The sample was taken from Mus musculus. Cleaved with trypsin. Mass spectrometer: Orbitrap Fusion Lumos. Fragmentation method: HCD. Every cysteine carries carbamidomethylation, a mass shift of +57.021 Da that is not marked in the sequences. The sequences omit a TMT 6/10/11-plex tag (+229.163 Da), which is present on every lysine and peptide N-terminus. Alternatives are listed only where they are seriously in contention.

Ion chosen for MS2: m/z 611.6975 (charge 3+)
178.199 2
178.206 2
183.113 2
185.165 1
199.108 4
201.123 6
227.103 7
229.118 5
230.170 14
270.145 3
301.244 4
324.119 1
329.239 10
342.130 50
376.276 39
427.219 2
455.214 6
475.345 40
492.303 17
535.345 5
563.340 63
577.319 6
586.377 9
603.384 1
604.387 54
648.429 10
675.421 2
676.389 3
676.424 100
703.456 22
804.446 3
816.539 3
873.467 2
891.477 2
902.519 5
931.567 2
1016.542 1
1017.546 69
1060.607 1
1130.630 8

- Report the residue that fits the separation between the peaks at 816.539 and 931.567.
  The distance between the peaks is 115.028, which fits the residue mass of aspartate (D), 115.027.

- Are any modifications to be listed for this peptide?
  No, none.

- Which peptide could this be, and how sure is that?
  VYALPEDLVEVK
Confidence: almost certain

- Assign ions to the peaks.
  199.108 = int(PE-CO) | 201.123 = int(DL-CO) | 227.103 = int(PE) | 229.118 = int(DL) | 230.170 = tag ion | 301.244 = a1 | 324.119 = int(PED-H2O) | 329.239 = b1 | 342.130 = int(PED) | 376.276 = y1 | 455.214 = int(LPED) | 475.345 = y2 | 492.303 = b2 | 535.345 = a3 | 563.340 = b3 | 586.377 = y3-H2O | 604.387 = y3 | 648.429 = a4 | 676.424 = b4 | 703.456 = y4 | 816.539 = y5 | 902.519 = b6 | 931.567 = y6 | 1017.546 = b7 | 1060.607 = y7 | 1130.630 = b8

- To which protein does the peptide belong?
  Plastin-3 (Pls3, Q99K51), residues 600 to 611.

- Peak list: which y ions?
  y1, y2, y3, y4, y5, y6 and y7.

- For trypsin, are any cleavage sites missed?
  None were missed.

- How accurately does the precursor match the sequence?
  theoretical_mz=611.6973; error=+0.3 ppm.